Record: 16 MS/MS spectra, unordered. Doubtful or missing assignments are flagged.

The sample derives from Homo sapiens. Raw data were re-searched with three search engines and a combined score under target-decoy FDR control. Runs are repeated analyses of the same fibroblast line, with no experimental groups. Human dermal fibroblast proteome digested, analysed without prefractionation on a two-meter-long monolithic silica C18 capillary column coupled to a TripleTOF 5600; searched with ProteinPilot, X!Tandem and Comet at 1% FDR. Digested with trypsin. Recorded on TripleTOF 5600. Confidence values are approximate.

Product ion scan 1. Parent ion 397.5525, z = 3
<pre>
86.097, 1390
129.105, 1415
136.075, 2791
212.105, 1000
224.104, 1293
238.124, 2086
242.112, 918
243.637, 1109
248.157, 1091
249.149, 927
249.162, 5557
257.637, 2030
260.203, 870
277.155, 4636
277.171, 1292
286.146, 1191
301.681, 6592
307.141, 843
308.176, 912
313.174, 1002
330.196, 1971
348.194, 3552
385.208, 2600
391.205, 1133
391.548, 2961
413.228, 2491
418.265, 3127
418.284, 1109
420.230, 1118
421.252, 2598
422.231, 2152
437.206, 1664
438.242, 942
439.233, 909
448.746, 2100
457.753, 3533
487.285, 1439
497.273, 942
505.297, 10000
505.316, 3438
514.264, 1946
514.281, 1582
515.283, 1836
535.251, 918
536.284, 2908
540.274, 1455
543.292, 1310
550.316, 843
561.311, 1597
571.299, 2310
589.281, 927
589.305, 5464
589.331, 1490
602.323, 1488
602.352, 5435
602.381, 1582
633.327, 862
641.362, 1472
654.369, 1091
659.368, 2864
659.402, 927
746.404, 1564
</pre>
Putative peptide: YLAPSGPSGTLK, probability 0.99
Elemental formula: C54H87N13O17
Measured neutral mass: 1189.636 Da
Peak annotations:
418.265  y4
505.297  y5
602.352  y6
301.681  y6++
659.368  y7
330.196  y7++
746.404  y8
422.231  y9++
457.753  y10++
277.155  b2
348.194  b3
589.305  b6
487.285  y5-H2O
641.362  y7-H2O
413.228  y9-H2O++
448.746  y10-H2O++
514.264  b5-H2O
249.162  a2
391.548  precursor-H2O+++
224.104  int. PSG-H2O
242.112  int. PSG
86.097  imm L/I
136.075  imm Y

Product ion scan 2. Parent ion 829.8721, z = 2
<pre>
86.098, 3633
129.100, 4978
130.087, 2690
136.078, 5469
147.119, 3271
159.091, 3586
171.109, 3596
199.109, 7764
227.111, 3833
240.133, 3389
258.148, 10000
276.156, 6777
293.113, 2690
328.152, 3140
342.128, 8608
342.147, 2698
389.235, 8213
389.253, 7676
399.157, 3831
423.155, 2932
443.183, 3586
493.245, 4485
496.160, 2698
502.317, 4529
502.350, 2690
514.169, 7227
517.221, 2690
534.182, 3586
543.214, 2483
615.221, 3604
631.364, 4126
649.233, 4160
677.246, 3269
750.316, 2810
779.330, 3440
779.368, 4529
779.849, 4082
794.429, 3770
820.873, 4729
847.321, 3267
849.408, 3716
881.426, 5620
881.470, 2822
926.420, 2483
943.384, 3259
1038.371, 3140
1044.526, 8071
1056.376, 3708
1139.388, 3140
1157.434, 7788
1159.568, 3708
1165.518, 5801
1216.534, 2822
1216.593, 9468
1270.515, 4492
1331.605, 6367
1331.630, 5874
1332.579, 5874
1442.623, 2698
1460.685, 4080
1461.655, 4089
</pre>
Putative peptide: TPEDGDYSYEIIEK, probability 0.98
Elemental formula: C73H107N15O29
Measured neutral mass: 1657.730 Da
Peak annotations:
276.156  y2
389.235  y3
502.317  y4
631.364  y5
794.429  y6
881.470  y7
1044.526  y8
1159.568  y9
1216.593  y10
1331.605  y11
199.109  b2
328.152  b3
443.183  b4
615.221  b6
1157.434  b10
1270.515  b11
130.087  y1-NH3
258.148  y2-H2O
1442.623  y12-H2O
847.321  b8-H2O
171.109  a2
820.873  precursor-H2O++
293.113  int. YE
342.128  int. PED
423.155  int. GDYS
543.214  int. YSYE
677.246  int. PEDGDY
86.098  imm L/I
136.078  imm Y

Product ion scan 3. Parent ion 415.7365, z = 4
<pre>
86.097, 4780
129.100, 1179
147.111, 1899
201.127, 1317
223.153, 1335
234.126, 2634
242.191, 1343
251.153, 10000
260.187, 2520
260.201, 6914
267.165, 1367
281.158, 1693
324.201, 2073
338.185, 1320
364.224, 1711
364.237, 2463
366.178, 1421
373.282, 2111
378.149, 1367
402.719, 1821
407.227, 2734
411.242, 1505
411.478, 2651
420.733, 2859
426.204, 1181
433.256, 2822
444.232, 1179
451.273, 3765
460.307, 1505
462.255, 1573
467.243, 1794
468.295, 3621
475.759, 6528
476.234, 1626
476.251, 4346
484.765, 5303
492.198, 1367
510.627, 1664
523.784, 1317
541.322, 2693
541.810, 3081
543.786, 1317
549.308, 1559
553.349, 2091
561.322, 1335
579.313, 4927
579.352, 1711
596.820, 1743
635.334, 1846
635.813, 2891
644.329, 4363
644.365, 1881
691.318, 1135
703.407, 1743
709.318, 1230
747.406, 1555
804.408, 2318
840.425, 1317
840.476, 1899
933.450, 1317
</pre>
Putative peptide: LHISQLQHENSILK, probability 0.99
Elemental formula: C73H122N22O22
Measured neutral mass: 1658.917 Da
Peak annotations:
147.111  y1
260.201  y2
373.282  y3
460.307  y4
703.407  y6
840.476  y7
420.733  y7++
484.765  y8++
251.153  b2
364.237  b3
451.273  b4
543.786  b9++
644.329  b11++
475.759  y8-H2O++
476.251  y8-NH3++
596.820  y10-NH3++
433.256  b4-H2O
561.322  b5-H2O
281.158  b5-H2O++
635.334  b11-H2O++
635.813  b11-NH3++
223.153  a2
411.242  precursor-H2O++++
411.478  precursor-NH3++++
201.127  int. IS
338.185  int. HIS
86.097  imm L/I

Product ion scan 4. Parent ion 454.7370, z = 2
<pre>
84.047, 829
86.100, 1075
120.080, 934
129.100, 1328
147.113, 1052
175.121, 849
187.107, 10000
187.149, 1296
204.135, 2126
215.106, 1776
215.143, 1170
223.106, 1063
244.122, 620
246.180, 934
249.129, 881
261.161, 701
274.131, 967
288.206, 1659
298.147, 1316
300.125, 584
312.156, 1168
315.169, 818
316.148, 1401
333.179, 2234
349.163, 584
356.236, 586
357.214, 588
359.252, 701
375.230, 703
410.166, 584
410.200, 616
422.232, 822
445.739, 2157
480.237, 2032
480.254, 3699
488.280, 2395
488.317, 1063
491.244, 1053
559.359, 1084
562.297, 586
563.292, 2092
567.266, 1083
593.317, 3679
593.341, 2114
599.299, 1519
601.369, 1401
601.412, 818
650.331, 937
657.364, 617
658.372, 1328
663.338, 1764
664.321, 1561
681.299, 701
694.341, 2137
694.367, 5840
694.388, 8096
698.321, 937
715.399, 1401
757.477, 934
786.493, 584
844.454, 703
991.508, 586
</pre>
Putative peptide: DVTLFEGK, probability 0.99
Elemental formula: C41H65N9O14
Measured neutral mass: 907.459 Da
Peak annotations:
147.113  y1
204.135  y2
333.179  y3
480.237  y4
593.341  y5
694.367  y6
215.106  b2
316.148  b3
315.169  y3-H2O
187.107  a2
445.739  precursor-H2O++
120.080  imm F

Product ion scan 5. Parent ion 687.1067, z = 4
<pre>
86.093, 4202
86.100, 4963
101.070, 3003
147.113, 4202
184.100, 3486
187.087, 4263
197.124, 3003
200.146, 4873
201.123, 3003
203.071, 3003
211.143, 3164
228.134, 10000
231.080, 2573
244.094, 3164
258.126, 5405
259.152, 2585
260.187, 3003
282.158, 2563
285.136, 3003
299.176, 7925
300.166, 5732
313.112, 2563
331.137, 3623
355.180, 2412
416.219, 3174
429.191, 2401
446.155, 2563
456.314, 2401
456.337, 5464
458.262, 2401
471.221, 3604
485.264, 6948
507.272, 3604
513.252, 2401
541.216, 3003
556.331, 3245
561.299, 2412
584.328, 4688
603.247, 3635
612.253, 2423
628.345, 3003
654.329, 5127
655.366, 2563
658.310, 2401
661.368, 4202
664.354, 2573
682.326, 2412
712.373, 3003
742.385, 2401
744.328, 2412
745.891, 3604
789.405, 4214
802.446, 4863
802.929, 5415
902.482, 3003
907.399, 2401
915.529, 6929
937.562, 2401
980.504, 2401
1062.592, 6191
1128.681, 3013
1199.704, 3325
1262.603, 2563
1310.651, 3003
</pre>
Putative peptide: NLAWVDSDQLLYQHFWC[Carbamidomethyl]LPVIK, probability 0.90
Elemental formula: C130H189N31O33S
Measured neutral mass: 2744.398 Da
Peak annotations:
147.113  y1
456.314  y4
915.529  y7
458.262  y7++
1062.592  y8
664.354  y10++
745.891  y11++
980.504  y15++
228.134  b2
299.176  b3
584.328  b5
1310.651  y10-NH3
682.326  b6-NH3
556.331  a5
429.191  int. YQH
446.155  int. DSDQ
101.070  imm Q

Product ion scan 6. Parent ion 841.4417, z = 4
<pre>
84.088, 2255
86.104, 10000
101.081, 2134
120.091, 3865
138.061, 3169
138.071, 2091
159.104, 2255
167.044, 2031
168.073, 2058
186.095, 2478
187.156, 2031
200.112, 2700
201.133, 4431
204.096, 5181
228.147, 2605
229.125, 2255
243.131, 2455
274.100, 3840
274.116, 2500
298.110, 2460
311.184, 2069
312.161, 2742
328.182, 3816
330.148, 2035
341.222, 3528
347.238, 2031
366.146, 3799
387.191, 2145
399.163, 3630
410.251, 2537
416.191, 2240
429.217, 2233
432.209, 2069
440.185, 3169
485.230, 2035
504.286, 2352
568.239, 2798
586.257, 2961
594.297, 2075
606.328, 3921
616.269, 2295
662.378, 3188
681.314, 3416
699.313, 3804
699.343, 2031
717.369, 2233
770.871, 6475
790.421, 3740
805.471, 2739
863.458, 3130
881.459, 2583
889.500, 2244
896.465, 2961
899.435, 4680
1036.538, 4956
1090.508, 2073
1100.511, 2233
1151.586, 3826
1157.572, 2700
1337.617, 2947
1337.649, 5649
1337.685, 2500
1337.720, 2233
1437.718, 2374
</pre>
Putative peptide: QDATSTIISITNNVIGQGLVWDFVQSNWKK, probability 0.60
Measured neutral mass: 3361.738 Da
Peak annotations:
790.421  y6
889.500  y7
1036.538  y8
1151.586  y9
1337.649  y10
896.465  y15++
586.257  b6-H2O
699.343  b7-H2O
899.435  b9-H2O

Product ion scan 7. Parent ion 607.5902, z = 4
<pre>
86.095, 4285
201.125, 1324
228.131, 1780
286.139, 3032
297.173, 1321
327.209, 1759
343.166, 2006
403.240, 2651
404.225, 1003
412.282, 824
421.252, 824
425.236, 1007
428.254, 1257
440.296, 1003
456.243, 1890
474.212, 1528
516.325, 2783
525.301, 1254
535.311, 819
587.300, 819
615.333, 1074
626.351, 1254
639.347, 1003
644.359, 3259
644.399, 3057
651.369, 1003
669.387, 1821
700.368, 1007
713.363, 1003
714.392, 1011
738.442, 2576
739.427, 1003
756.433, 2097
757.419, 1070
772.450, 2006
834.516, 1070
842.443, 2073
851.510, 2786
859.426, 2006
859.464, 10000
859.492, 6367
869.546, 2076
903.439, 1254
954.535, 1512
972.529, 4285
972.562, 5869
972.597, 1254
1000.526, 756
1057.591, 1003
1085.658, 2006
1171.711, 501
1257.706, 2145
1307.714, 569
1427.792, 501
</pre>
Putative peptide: VQVLTAGSLMGLGDIISQQLVER, probability 0.90
Elemental formula: C105H183N29O34S
Measured neutral mass: 2426.332 Da
Peak annotations:
859.464  y7
972.562  y8
1427.792  y13
714.392  y13++
228.131  b2
327.209  b3
669.387  b7
756.433  b8
1057.591  b11
626.351  y5-H2O
842.443  y7-NH3
954.535  y8-H2O
851.510  b9-H2O
286.139  int. LGD
86.095  imm L/I

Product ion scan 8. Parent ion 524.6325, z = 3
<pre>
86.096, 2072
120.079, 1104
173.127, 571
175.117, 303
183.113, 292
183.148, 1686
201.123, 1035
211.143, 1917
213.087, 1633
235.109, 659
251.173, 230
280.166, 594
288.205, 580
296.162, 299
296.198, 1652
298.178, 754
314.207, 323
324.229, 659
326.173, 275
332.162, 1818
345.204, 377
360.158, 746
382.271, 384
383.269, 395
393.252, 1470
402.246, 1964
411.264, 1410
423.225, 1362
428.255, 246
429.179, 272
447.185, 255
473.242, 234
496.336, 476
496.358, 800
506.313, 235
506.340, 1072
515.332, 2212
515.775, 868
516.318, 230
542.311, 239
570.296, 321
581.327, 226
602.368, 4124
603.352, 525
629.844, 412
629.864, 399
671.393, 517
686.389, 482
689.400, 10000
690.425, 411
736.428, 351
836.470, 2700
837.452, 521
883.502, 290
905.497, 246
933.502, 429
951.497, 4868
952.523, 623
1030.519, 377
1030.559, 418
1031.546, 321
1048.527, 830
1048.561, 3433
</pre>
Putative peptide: LSLNILRAAMQGER, probability 0.90
Elemental formula: C66H118N22O20S
Measured neutral mass: 1570.876 Da
Peak annotations:
175.117  y1
1031.546  y9
629.844  y11++
686.389  y12++
201.123  b2
314.207  b3
428.255  b4
542.311  b10++
183.113  b2-H2O
296.198  b3-H2O
173.127  a2
86.096  imm L/I

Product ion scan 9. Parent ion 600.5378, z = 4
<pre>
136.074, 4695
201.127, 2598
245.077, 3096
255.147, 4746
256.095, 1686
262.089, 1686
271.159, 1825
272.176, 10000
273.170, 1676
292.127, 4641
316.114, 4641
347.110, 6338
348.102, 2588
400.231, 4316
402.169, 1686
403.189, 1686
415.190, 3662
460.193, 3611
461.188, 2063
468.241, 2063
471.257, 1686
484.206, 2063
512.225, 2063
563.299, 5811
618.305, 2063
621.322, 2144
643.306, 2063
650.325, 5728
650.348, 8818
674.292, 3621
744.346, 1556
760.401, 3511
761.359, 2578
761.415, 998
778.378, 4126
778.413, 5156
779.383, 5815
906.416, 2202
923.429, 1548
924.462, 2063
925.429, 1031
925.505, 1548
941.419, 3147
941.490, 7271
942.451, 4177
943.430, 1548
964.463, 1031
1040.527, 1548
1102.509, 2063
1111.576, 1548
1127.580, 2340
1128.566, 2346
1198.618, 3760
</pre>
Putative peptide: GC[Carbamidomethyl]ELVDLADEVASVYQSYQPR, probability 0.90
Elemental formula: C103H159N27O37S
Measured neutral mass: 2398.122 Da
Peak annotations:
272.176  y2
400.231  y3
563.299  y4
650.325  y5
778.378  y6
1040.527  y8
1127.580  y9
1198.618  y10
347.110  b3
460.193  b4
674.292  b6
255.147  y2-NH3
761.359  y6-NH3
923.429  y7-H2O
316.114  int. ADE
136.074  imm Y

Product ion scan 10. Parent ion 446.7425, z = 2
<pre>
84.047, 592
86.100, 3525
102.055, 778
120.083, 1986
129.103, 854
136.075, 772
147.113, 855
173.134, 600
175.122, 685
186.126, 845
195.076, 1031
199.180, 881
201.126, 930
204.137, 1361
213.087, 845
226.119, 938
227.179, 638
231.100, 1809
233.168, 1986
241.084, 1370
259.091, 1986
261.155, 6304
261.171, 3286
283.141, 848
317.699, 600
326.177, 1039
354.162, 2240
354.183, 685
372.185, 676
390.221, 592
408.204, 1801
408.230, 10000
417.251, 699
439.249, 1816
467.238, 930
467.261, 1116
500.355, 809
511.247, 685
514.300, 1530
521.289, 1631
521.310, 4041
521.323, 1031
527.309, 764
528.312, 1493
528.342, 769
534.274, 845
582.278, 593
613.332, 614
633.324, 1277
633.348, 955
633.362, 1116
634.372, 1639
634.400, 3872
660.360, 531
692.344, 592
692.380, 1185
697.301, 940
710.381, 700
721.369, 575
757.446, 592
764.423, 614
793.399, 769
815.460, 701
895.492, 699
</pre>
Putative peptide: EELLFGGK, probability 0.99
Elemental formula: C41H65N9O13
Measured neutral mass: 891.470 Da
Peak annotations:
147.113  y1
204.137  y2
261.155  y3
408.230  y4
521.310  y5
634.400  y6
317.699  y6++
259.091  b2
129.103  y1-H2O
186.126  y2-H2O
241.084  b2-H2O
354.162  b3-H2O
102.055  a1
231.100  a2
120.083  imm F

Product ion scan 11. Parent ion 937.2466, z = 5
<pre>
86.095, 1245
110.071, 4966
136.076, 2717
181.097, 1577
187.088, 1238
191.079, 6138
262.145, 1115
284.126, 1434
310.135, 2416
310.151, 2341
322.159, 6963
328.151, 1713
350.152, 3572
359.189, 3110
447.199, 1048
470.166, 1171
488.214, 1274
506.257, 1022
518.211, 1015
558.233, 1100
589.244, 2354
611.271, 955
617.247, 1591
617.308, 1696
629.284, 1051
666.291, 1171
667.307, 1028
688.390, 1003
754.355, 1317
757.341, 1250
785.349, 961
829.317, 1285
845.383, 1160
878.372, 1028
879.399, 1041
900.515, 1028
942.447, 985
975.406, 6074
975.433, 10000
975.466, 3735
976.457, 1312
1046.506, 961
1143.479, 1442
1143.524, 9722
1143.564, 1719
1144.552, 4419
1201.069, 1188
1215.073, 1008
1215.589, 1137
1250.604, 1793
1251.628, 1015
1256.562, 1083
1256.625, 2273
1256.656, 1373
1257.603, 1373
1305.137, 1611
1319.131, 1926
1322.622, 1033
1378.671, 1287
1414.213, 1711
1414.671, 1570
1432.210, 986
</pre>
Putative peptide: YWPTEPGEYAVHVIC[Carbamidomethyl]DDEDIRDSPFIAHILPAPPDC[Carbamidomethyl]FPDK, probability 0.60
Measured neutral mass: 4681.197 Da
Peak annotations:
262.145  y2
359.189  y3
506.257  y4
666.291  y5
878.372  y7
975.433  y8
488.214  y8++
1143.524  y10
350.152  b2
447.199  b3
322.159  a2
284.126  int. EPG
328.151  int. PTE
611.271  int. PTEPGE
86.095  imm L/I
110.071  imm H
136.076  imm Y

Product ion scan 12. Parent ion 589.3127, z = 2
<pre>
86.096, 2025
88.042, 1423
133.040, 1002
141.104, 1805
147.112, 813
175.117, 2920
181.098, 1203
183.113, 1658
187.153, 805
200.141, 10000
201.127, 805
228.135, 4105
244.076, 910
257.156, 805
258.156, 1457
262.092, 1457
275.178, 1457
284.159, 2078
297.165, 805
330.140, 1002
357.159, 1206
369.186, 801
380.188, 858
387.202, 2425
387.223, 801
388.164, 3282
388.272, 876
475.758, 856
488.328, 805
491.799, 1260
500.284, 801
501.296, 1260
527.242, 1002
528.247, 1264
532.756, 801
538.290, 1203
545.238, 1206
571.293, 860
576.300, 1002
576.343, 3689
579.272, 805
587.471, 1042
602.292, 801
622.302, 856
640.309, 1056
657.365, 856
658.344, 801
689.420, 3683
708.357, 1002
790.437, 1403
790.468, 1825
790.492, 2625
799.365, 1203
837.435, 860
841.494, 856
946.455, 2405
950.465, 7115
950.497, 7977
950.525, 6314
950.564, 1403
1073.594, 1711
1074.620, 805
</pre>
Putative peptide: NIC[Carbamidomethyl]TLSTIQK, probability 0.99
Elemental formula: C49H88N14O17S
Measured neutral mass: 1176.611 Da
Peak annotations:
147.112  y1
576.343  y5
689.420  y6
790.468  y7
950.497  y8
475.758  y8++
228.135  b2
388.164  b3
602.292  b5
387.223  y7-NH3++
200.141  a2
86.096  imm L/I

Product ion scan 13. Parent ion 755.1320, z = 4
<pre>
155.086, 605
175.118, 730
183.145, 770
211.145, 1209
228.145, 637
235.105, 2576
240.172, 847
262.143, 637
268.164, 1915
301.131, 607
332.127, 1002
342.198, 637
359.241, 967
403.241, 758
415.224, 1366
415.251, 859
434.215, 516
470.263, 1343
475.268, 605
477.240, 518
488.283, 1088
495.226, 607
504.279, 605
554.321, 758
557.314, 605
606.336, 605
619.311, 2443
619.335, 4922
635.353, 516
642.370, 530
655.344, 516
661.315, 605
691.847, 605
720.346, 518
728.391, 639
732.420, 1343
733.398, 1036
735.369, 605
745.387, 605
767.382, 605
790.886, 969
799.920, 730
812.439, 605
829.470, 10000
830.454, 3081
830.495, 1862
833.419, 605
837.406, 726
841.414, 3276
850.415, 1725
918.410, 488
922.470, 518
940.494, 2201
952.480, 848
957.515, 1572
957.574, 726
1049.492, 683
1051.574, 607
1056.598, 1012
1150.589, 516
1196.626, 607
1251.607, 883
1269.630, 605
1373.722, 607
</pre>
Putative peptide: DFPGIYTTINAHQWSETVQPIMEALR, probability 0.90
Elemental formula: C136H205N35O41S
Measured neutral mass: 3016.499 Da
Peak annotations:
175.118  y1
359.241  y3
488.283  y4
619.311  y5
732.420  y6
829.470  y7
957.515  y8
1056.598  y9
1373.722  y12
470.263  y4-H2O
812.439  y7-NH3
940.494  y8-NH3
1269.630  y11-NH3
235.105  a2
268.164  int. PGI
332.127  int. MEA

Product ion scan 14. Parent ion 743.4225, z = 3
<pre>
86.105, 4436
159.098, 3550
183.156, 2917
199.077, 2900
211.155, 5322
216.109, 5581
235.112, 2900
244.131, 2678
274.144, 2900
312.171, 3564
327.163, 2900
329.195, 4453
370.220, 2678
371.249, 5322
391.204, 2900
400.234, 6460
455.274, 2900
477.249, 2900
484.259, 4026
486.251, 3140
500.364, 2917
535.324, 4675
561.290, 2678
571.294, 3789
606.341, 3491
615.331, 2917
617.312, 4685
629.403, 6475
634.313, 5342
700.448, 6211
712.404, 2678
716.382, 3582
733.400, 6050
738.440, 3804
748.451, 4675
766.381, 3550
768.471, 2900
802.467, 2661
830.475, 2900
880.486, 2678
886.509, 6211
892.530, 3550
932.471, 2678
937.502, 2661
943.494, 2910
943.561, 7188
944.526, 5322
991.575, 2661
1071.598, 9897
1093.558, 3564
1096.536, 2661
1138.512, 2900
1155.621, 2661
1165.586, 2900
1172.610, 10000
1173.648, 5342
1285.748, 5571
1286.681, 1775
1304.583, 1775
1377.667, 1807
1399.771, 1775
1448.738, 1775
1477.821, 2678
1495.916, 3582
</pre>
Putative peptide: TNLAAYVPLLTQGWAEILVR, probability 0.90
Elemental formula: C104H166N26O28
Measured neutral mass: 2227.246 Da
Peak annotations:
500.364  y4
629.403  y5
700.448  y6
886.509  y7
943.561  y8
1071.598  y9
1285.748  y11
748.451  y13++
634.313  b6
733.400  b7
1155.621  y10-NH3
199.077  b2-NH3
617.312  b6-NH3
716.382  b7-NH3

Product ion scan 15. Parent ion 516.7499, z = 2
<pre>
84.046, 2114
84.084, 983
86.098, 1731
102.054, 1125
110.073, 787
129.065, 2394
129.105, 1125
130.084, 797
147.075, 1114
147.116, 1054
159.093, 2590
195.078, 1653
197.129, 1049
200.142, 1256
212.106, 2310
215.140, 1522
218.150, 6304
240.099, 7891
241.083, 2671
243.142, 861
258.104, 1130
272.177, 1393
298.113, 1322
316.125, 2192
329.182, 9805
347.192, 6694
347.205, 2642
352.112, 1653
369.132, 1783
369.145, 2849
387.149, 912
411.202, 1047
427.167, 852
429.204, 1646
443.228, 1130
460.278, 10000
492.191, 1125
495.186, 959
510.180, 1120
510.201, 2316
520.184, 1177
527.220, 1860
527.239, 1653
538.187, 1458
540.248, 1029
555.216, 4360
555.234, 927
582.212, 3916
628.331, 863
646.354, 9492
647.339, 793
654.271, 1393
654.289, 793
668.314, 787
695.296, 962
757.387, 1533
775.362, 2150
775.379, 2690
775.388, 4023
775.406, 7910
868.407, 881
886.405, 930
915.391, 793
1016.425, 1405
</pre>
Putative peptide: EQEWIEAK, probability 0.99
Elemental formula: C46H69N11O16
Measured neutral mass: 1031.485 Da
Peak annotations:
218.150  y2
347.192  y3
460.278  y4
646.354  y5
775.406  y6
258.104  b2
387.149  b3
886.405  b7
130.084  y1-NH3
329.182  y3-H2O
757.387  y6-H2O
443.228  y7-H2O++
240.099  b2-H2O
241.083  b2-NH3
369.145  b3-H2O
555.216  b4-H2O
668.314  b5-H2O
102.054  a1
84.046  imm E-H2O
86.098  imm L/I
159.093  imm W

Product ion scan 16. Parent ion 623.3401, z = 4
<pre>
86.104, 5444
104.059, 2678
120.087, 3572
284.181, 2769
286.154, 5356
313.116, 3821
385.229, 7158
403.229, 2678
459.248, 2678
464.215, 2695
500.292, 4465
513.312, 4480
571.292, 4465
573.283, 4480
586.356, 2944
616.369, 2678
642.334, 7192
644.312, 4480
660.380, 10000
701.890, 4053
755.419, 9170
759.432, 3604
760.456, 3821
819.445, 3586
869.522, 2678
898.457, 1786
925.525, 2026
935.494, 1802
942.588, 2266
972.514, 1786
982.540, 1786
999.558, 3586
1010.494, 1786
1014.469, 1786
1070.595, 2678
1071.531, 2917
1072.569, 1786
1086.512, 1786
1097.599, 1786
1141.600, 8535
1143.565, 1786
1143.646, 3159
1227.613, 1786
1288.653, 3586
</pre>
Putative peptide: KVDAVFVGTGDLFAAMLLAWTHK, probability 0.90
Elemental formula: C117H180N28O30S
Measured neutral mass: 2489.331 Da
Peak annotations:
571.292  y4
286.154  y4++
642.334  y5
755.419  y6
999.558  y8
1070.595  y9
1141.600  y10
513.312  b5
660.380  b6
759.432  b7
1071.531  b11-H2O